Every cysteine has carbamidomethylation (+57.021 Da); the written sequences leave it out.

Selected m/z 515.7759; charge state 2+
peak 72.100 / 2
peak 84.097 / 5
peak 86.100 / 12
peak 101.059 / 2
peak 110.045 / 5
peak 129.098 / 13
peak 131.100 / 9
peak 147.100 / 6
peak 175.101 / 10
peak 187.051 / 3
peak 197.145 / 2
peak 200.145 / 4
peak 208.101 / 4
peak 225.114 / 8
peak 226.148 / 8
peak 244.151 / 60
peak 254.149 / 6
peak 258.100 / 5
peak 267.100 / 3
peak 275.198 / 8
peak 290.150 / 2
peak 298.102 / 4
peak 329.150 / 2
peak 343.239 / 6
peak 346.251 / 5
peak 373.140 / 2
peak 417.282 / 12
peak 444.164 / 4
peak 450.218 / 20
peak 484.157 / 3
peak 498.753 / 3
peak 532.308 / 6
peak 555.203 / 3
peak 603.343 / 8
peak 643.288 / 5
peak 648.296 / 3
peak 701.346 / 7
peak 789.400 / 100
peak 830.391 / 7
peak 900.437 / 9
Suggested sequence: LQGEADAAKK
P(correct): 99%
Mods: none
Formula: C43H75N13O16
Mass error: -8.0 ppm
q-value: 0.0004
Protein match: Keratin, type II cytoskeletal 79 (KRT79, Q5XKE5)
Location: 372-381
Protein's organism: Homo sapiens
Order taken from the database: L1-Q2, G3-E4, A8-K10
Annotated peaks: y3 346.25 | y4 417.28 | y5 532.31 | y6 603.34 | y8 789.40 | y9-NH3 900.44

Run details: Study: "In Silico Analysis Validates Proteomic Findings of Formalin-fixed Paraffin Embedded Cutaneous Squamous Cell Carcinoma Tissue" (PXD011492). The sample analysed here came from Homo sapiens. Sample conditions: material: skin tissue, formalin-fixed paraffin-embedded, laser-capture microdissected; clinical group: normal skin. The protease here was trypsin. Source instrument: LTQ Orbitrap.